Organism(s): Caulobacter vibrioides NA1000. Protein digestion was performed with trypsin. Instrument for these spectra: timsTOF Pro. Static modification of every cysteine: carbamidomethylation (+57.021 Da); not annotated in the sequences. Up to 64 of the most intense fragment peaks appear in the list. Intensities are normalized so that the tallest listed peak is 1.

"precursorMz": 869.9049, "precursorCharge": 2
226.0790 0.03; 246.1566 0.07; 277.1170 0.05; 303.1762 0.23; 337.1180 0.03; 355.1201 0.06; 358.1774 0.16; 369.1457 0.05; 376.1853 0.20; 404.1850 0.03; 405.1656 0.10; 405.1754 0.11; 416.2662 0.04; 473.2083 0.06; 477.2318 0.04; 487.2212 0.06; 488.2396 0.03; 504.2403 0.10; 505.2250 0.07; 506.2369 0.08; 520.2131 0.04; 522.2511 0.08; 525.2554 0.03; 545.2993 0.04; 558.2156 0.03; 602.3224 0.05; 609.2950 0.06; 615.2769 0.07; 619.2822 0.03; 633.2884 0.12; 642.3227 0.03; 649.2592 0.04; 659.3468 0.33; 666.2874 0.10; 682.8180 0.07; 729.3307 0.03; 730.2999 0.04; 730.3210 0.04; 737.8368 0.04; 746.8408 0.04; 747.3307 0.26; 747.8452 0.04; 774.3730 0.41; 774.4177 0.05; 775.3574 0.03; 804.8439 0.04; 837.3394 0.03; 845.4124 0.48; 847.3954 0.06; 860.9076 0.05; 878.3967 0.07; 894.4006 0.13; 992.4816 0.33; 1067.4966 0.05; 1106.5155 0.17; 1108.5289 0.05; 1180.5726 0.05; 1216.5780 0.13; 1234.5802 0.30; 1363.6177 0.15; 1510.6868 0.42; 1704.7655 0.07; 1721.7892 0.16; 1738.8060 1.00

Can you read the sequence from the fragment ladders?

The precursor m/z of 869.9049 at charge 2+ translates to a neutral mass of 1737.795 Da.

y ladder as read from the C-terminus, with water plus a proton (19.018) as the base:
y2 246.1566: +227.1388 = a gap that fits A + R, or L/I + N, or Q + V (order open)
y3 303.1762: +57.0196 = G
y4 416.2662: +113.0900 = L/I
y5 545.2993: +129.0331 = E
y6 602.3224: +57.0231 = G
y7 659.3468: +57.0244 = G
y8 774.3730: +115.0262 = D
y9 845.4124: +71.0394 = A
y10 992.4816: +147.0692 = F
y11 1106.5155: +114.0339 = N
y12 1234.5802: +128.0647 = Q
y13 1363.6177: +129.0375 = E
y14 1510.6868: +147.0691 = F
What is left from the last y ion to MH+: 228.12 = a gap that fits D + L/I, or E + V (order open)

Start at 1.007 (a proton) and follow the b series from the N-terminus:
b 376.1853: +375.1780 = an unread stretch
b 505.2250: +129.0397 = E
b 633.2884: +128.0634 = Q
b 747.3307: +114.0423 = N
b 894.4006: +147.0699 = F

That gives [228.12]FEQNFADGGELG[227.1388]; these steps do not settle the rest. L = Leu or Ile.

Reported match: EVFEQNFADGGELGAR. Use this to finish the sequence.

- EV: calculated 228.111, observed 228.12
- AR: calculated 227.138, observed 227.1388
Calculated mass 1737.796 Da; observed 1737.795 Da.

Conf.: 0.99
Annotation: {"p": 1738.81, "y9": 845.41, "y14": 1510.69, "y8": 774.37, "y7": 659.35, "y10": 992.48, "y12": 1234.58, "b6": 747.33, "y3": 303.18, "b3": 376.19, "y11": 1106.52, "b3-H2O": 358.18, "y13": 1363.62, "b7": 894.40, "y12-H2O": 1216.58, "b5": 633.29, "int FEQ": 405.18, "y2": 246.16, "b5-H2O": 615.28, "b4": 505.23, "b4-H2O": 487.22, "y6": 602.32, "int FE": 277.12, "p-H2O++": 860.91, "y4": 416.27, "a4": 477.23, "y5": 545.30, "b6-NH3": 730.30, "y14-H2O++": 746.84, "b6-H2O": 729.33, "y7-NH3": 642.32}